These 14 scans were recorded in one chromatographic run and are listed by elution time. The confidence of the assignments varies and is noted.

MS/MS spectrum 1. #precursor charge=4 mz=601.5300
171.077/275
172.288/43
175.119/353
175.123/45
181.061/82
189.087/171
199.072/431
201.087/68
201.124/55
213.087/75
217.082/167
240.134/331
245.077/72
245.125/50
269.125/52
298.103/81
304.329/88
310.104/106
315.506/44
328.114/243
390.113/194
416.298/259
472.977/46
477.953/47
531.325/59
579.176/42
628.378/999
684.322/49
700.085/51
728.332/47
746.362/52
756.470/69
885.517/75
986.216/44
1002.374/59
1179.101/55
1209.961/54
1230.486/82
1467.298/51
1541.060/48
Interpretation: ESEADEENRN[+0.9840]EDVEKPDLKR, 0.45; ESEADEEN[+0.9840]RNEDVEKPDLKR, 0.40
Neutral mass: 2402.091 Da
Fragment matches, taking the likeliest candidate:
- 628.38: y_5
- 199.07: b_2-H2O
- 175.12: y_1
- 416.30: y_3
- 328.11: b_3-H2O
- 189.09: a_2
- 217.08: b_2
- 885.52: y_7
- 213.09: PD internal
- 245.08: DE internal
- 756.47: y_6
- 201.09: EA internal
- 531.33: y_4

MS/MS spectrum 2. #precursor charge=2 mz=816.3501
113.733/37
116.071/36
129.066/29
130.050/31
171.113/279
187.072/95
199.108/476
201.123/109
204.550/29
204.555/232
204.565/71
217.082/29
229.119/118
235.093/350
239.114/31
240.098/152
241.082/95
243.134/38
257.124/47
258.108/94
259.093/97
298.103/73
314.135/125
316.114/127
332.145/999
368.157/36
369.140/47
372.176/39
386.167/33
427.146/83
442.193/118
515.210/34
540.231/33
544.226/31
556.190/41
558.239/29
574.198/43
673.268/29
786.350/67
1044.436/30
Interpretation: VEE[+14.0157]GEEVEEQQPTD, 0.50; VE[+14.0157]EGEEVEEQQPTD, 0.30
Localization is not certain.
Neutral mass: 1630.686 Da
Fragment matches, taking the likeliest candidate:
- 332.15: y_3
- 199.11: PT internal
- 235.09: y_2
- 171.11: PT-CO internal
- 240.10: EQ-H2O internal
- 316.11: GEE internal
- 314.14: y_3-H2O
- 229.12: b_2
- 442.19: y_4-H2O
- 201.12: a_2
- 259.09: EE internal
- 241.08: EE-H2O internal
- 187.07: GE internal
- 258.11: EQ internal
- 298.10: GEE-H2O internal
- 786.35: b_7
- 257.12: QQ internal
- 372.18: b_3
- 368.16: EQQ-H2O internal
- 515.21: EEQQ internal
- 386.17: EQQ internal
- 540.23: b_5-H2O
- 1044.44: b_9
- 558.24: b_5
- 217.08: y_2-H2O

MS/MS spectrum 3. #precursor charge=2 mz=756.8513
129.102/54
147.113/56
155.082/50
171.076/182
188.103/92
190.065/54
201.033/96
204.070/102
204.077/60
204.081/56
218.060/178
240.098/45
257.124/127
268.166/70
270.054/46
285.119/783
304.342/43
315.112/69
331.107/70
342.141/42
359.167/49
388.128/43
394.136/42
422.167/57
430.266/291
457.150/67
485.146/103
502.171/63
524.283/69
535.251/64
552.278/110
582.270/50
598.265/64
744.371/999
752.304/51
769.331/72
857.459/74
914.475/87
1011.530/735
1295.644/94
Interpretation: GC[+57.0215]P[+15.9949]GNPGLPGC[+57.0215]P[+15.9949]GLK, 0.75
Neutral mass: 1511.688 Da
Fragment matches:
- 744.37: y_7
- 285.12: P[+15.9949]GN internal
- 1011.53: y_10
- 430.27: y_4
- 171.08: P[+15.9949]G internal
- 218.06: b_2
- 552.28: P[+15.9949]GNPGL internal
- 485.15: b_5-NH3
- 1295.64: y_13
- 914.48: y_9
- 857.46: y_8
- 769.33: b_8
- 331.11: b_3
- 268.17: PGL internal
- 315.11: PGC[+57.0215] internal
- 598.27: PGC[+57.0215]P[+15.9949]GL internal
- 502.17: b_5
- 147.11: y_1
- 190.07: a_2
- 129.10: y_1-H2O
- 752.30: b_8-NH3
- 155.08: PG internal
- 582.27: PGLPGC[+57.0215] internal
- 388.13: b_4

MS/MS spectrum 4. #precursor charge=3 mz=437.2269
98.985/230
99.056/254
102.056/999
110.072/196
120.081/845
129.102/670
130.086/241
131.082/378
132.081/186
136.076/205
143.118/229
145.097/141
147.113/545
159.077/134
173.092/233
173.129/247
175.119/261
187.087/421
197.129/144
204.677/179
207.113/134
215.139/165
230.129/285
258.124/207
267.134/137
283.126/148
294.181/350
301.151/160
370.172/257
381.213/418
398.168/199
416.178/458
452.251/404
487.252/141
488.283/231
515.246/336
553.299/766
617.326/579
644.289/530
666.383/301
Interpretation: KGDDVEITASFK, 0.75
Neutral mass: 1308.659 Da
Fragment matches:
- 102.06: imm. E
- 120.08: imm. F
- 553.30: y_5
- 129.10: y_1-H2O
- 147.11: y_1
- 644.29: b_6
- 416.18: b_4
- 381.21: y_3
- 452.25: y_4
- 131.08: AS-CO internal
- 294.18: y_2
- 515.25: b_5
- 666.38: y_6
- 130.09: y_1-NH3
- 173.09: TA internal
- 258.12: b_5 2+
- 398.17: b_4-H2O
- 215.14: IT internal
- 301.15: b_3
- 197.13: IT-H2O internal
- 487.25: a_5
- 145.10: TA-CO internal
- 159.08: AS internal

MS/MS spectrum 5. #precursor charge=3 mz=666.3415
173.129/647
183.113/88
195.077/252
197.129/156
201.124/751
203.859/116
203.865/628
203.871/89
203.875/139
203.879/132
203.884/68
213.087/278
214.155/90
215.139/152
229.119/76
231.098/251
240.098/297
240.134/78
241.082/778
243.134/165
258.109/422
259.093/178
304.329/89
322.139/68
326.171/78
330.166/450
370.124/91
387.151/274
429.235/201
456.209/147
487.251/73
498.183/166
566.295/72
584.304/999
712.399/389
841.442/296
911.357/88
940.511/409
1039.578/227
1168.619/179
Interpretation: EEEQISIEVVEKPPNEK, 0.99
Formula: C86H141N21O33
Calculated mass: 1996.0001 Da
Bond coverage: 8 of 16
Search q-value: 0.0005
Neutral mass: 1996.003 Da
Order not fixed by the main ion series: E3-I7, P14-K17
Fragment matches:
- 584.30: y_5
- 241.08: b_2-H2O
- 201.12: IS internal
- 173.13: IS-CO internal
- 330.17: SIE internal
- 258.11: EQ internal
- 940.51: y_8
- 712.40: y_6
- 240.10: EQ-H2O internal
- 841.44: y_7
- 387.15: EEQ internal
- 231.10: a_2
- 1039.58: y_9
- 429.24: SIEV internal
- 1168.62: y_10
- 259.09: b_2
- 498.18: b_4-H2O
- 243.13: IE internal
- 215.14: IE-CO internal
- 370.12: b_3-H2O
- 183.11: IS-H2O internal
- 229.12: EV internal
- 487.25: y_4
- 566.30: y_5-H2O

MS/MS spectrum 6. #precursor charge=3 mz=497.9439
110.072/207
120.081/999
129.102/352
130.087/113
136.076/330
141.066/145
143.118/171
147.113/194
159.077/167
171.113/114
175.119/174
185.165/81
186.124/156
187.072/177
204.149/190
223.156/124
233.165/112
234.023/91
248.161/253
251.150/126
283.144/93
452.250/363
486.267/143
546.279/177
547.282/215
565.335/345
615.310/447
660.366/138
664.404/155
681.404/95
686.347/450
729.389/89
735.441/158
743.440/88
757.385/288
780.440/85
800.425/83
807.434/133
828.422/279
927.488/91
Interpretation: RVTEEAAAVLGFTK, 0.99
Formula: C66H110N18O21
Calculated mass: 1490.8093 Da
Bond coverage: 9 of 13
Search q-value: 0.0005
Neutral mass: 1490.810 Da
Order not fixed by the main ion series: R1-E4, G11-F12
Fragment matches:
- 120.08: b_2-NH3 2+
- 686.35: b_6
- 615.31: b_5
- 452.25: y_4
- 129.10: y_1-H2O
- 565.34: y_5
- 757.39: b_7
- 828.42: b_8
- 248.16: y_2
- 147.11: y_1
- 143.12: AV-CO internal
- 735.44: y_7
- 664.40: y_6
- 486.27: b_4
- 171.11: AV internal
- 130.09: y_1-NH3
- 927.49: b_9
- 729.39: a_7
- 800.43: a_8

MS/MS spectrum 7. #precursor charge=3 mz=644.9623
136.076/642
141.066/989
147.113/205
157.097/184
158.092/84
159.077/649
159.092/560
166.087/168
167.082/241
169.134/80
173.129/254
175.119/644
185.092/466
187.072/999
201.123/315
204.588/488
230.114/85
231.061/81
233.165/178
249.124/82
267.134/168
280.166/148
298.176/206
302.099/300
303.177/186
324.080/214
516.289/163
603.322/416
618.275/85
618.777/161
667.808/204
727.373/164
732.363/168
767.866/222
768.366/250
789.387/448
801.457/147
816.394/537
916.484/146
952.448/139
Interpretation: not identified
Neutral mass: 1931.865 Da

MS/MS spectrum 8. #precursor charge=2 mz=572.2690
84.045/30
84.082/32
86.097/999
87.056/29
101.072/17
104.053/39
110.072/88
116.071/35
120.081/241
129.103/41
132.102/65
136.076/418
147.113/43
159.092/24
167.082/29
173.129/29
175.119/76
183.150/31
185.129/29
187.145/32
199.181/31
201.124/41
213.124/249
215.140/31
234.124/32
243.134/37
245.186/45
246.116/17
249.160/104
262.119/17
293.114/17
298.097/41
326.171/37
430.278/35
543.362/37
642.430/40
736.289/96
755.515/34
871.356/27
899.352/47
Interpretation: HC[+57.0215]YFGAYLI, 0.40
Neutral mass: 1142.523 Da
Fragment matches:
- 86.10: imm. L/I
- 136.08: imm. Y
- 120.08: imm. F
- 736.29: b_6
- 110.07: imm. H
- 132.10: y_1
- 899.35: b_7
- 245.19: y_2
- 298.10: b_2
- 871.36: a_7

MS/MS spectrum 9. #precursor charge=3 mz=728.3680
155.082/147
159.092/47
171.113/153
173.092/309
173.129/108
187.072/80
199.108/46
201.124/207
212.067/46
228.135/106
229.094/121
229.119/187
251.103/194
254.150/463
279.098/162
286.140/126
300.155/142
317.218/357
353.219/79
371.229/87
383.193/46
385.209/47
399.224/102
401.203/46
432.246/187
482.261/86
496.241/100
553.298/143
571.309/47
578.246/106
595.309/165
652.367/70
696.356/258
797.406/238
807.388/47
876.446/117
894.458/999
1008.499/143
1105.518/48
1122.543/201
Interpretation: no reliable match
Neutral mass: 2182.082 Da

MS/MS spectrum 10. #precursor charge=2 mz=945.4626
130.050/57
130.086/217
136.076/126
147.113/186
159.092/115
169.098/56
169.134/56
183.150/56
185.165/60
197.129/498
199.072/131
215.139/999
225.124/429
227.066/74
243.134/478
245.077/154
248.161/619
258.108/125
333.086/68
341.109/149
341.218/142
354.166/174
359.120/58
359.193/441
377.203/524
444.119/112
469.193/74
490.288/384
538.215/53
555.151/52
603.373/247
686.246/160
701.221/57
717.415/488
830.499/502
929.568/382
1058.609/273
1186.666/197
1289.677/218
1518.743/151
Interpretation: ELEDNCQEVLNLIETK, 0.99
Formula: C79H132N20O31S
Calculated mass: 1888.9088 Da
Bond coverage: 13 of 15
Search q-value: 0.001
Neutral mass: 1888.911 Da
Order not fixed by the main ion series: E1-L2, D4-N5
Fragment matches:
- 215.14: a_2
- 248.16: y_2
- 377.20: y_3
- 830.50: y_7
- 717.42: y_6
- 243.13: b_2
- 359.19: y_3-H2O
- 225.12: b_2-H2O
- 490.29: y_4
- 929.57: y_8
- 1058.61: y_9
- 603.37: y_5
- 1289.68: y_11
- 130.09: y_1-NH3
- 1186.67: y_10
- 147.11: y_1
- 354.17: b_3-H2O
- 686.25: b_6-H2O
- 245.08: ED internal
- 1518.74: y_13
- 341.11: EDN-H2O internal
- 341.22: LNL internal
- 258.11: QE internal
- 469.19: b_4-H2O
- 227.07: ED-H2O internal
- 333.09: DNC internal
- 359.12: EDN internal

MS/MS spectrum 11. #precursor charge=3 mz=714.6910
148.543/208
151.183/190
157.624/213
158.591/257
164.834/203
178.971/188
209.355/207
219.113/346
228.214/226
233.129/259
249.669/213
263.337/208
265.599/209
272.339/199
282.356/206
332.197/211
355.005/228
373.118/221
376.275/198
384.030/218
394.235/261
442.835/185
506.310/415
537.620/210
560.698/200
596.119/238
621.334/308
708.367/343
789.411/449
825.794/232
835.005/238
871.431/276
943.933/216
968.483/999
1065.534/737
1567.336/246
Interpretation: AFLLEC[+57.0215]TELPPYSDAIRF, 0.90
Formula: C99H148N22O29S
Calculated mass: 2141.0503 Da
Bond coverage: 8 of 17
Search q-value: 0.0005
Neutral mass: 2141.051 Da
Order not fixed by the main ion series: A1-F2, L4-L9, A15-F18
Fragment matches:
- 968.48: y_8
- 1065.53: y_9
- 506.31: y_4
- 219.11: b_2
- 708.37: y_6
- 621.33: y_5
- 871.43: y_7
- 332.20: b_3

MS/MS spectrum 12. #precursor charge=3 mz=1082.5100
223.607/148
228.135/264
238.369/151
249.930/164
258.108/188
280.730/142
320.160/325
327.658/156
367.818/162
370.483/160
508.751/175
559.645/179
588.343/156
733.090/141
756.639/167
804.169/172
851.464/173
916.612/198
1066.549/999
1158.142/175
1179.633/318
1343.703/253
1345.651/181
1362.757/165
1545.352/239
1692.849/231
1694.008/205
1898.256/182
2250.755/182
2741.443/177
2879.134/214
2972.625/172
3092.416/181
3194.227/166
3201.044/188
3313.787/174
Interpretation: GYVQEQFSWQHYYWYLTNEGITYLR via the M+1 peak, 0.55
Neutral mass: 3244.508 Da (M+1 peak)
Fragment matches:
- 1066.55: y_9
- 320.16: b_3
- 1179.63: y_10
- 851.46: y_7

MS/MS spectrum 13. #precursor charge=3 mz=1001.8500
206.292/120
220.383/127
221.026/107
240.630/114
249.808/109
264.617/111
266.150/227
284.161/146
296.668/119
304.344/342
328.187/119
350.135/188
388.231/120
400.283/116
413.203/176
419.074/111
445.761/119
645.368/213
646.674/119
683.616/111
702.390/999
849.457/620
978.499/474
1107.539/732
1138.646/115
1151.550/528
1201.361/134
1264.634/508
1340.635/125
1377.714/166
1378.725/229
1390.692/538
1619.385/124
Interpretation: YGEFLYQHLIIFSPSVEEFGGSLNVR via the M+2 peak, 0.90
Formula: C141H205N33O40
Calculated mass: 3000.5022 Da
Bond coverage: 11 of 25
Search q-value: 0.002
Neutral mass: 3002.528 Da (M+2 peak)
Order not fixed by the main ion series: Y1-E3, F4-L9, F12-S13, P14-V16, G21-L23, N24-R26
Fragment matches:
- 702.39: y_7
- 1107.54: y_10
- 849.46: y_8
- 1390.69: y_13
- 1151.55: b_9
- 1264.63: b_10
- 978.50: y_9
- 1378.73: b_11 iso1
- 266.15: PSV-H2O internal
- 645.37: y_6
- 350.14: b_3
- 413.20: PSVE internal
- 1377.71: b_11
- 284.16: PSV internal
- 388.23: y_3

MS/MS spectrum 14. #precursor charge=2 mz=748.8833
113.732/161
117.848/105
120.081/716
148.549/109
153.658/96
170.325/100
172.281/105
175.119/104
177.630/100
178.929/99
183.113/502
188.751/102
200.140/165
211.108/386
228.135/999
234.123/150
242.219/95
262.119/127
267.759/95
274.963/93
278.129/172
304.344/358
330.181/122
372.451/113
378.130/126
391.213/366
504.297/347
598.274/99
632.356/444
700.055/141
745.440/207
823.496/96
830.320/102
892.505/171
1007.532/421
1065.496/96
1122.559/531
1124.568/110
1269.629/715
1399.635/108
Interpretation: LNFDDFLQIICR, 0.99
Formula: C68H105N17O19S
Calculated mass: 1495.7493 Da
Bond coverage: 10 of 11
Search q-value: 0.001
Neutral mass: 1495.752 Da
Order not fixed by the main ion series: L1-N2
Fragment matches:
- 228.14: b_2
- 120.08: imm. F
- 1269.63: y_10
- 1122.56: y_9
- 632.36: y_5
- 1007.53: y_8
- 211.11: b_2-NH3
- 391.21: y_3
- 504.30: y_4
- 745.44: y_6
- 278.13: y_2
- 892.51: y_7
- 200.14: a_2
- 234.12: NF-CO internal
- 262.12: NF internal
- 378.13: FDD internal
- 175.12: y_1

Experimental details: The proteins had been digested by trypsin. The instrument in this experiment was Q Exactive.